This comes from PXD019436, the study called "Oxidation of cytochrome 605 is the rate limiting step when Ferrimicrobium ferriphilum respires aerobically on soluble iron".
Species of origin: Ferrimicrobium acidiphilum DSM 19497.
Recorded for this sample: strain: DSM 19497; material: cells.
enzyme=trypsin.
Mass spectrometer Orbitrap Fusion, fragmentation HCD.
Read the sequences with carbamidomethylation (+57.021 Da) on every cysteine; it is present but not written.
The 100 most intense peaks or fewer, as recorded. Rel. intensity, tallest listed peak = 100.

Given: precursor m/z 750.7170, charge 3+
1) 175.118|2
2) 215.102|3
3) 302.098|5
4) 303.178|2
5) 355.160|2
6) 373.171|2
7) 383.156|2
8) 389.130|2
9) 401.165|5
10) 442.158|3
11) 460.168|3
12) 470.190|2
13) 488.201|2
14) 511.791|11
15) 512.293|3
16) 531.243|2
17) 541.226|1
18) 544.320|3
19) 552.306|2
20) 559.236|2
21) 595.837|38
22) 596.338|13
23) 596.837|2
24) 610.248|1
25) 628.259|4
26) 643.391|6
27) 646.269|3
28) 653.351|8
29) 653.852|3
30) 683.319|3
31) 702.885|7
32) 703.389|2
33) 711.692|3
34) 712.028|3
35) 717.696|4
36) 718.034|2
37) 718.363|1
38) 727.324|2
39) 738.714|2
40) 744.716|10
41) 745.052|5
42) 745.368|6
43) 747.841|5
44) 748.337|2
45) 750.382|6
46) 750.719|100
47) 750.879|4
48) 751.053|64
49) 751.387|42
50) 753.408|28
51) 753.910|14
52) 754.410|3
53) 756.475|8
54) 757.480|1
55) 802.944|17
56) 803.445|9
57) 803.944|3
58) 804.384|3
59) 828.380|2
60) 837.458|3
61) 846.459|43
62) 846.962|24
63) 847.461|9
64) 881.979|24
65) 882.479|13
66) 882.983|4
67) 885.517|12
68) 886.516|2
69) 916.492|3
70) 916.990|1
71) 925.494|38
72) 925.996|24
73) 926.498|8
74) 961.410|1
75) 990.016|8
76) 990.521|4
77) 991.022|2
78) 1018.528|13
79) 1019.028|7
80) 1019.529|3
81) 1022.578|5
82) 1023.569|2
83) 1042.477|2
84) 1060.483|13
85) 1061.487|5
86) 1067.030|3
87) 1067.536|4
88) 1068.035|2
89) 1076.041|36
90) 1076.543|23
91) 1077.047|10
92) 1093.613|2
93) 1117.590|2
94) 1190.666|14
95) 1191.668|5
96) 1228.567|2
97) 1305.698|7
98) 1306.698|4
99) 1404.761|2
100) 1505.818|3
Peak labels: y1 175.12, b2 215.10, int N[Deamidated]GE 302.10, y2 303.18, a4 373.17, b4-H2O 383.16, int N[Deamidated]GES 389.13, b4 401.17, b5-H2O 470.19, b5 488.20, y8^2+ 511.79, y8^2+ isotope 512.29, a6 531.24, b6-H2O 541.23, y4 544.32, b6 559.24, y10^2+ 595.84, y10^2+ isotope 596.34, y10^2+ 2nd isotope 596.84, b7-H2O 628.26, y5 643.39, b7 646.27, y11^2+ 653.35, y11^2+ isotope 653.85, b14^2+ 683.32, y12^2+ 702.89, y12^2+ isotope 703.39, y20^3+ 717.70, y20^3+ isotope 718.03, y20^3+ 2nd isotope 718.36, b8-H2O 727.32, precursor-H2O^3+ 744.72, precursor-H2O^3+ isotope 745.05, b15^2+ 747.84, b15^2+ isotope 748.34, precursor^3+ 750.72, precursor^3+ isotope 751.05, precursor^3+ 2nd isotope 751.39, y13^2+ 753.41, y13^2+ isotope 753.91, y13^2+ 2nd isotope 754.41, y6 756.48, y6 isotope 757.48, y14^2+ 802.94, y14^2+ isotope 803.45, y14^2+ 2nd isotope 803.94, b16^2+ 804.38, b9-H2O 828.38, y15-H2O^2+ 837.46, y15^2+ 846.46, y15^2+ isotope 846.96, y15^2+ 2nd isotope 847.46, y16^2+ 881.98, y16^2+ isotope 882.48, y16^2+ 2nd isotope 882.98, y7 885.52, y7 isotope 886.52, y17-H2O^2+ 916.49, y17-H2O^2+ isotope 916.99, y17^2+ 925.49, y17^2+ isotope 926.00, y17^2+ 2nd isotope 926.50, y18^2+ 990.02, y18^2+ isotope 990.52, y18^2+ 2nd isotope 991.02, y19^2+ 1018.53, y19^2+ isotope 1019.03, y19^2+ 2nd isotope 1019.53, y8 1022.58, b11-H2O 1042.48, b11 1060.48, b11 isotope 1061.49, y20-H2O^2+ 1067.03, y20-H2O^2+ isotope 1067.54, y20-H2O^2+ 2nd isotope 1068.04, y20^2+ 1076.04, y20^2+ isotope 1076.54, y20^2+ 2nd isotope 1077.05, y9 1093.61, y10 1190.67, y10 isotope 1191.67, b13 1228.57, y11 1305.70, y11 isotope 1306.70, y12 1404.76, y13 1505.82
Top hit: VN[Deamidated]GESASVTVDPAHEIVQIQR
Confidence: very high
Competing matches: none found
Modified residues: deamidation on N2; Chemical formula: C95H156N28O35; Monoisotopic mass: 2249.1288 Da; Intensity explained: 96%; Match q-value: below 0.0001; Species: Ferrimicrobium acidiphilum; Residues whose order the peaks leave open: Q18-I19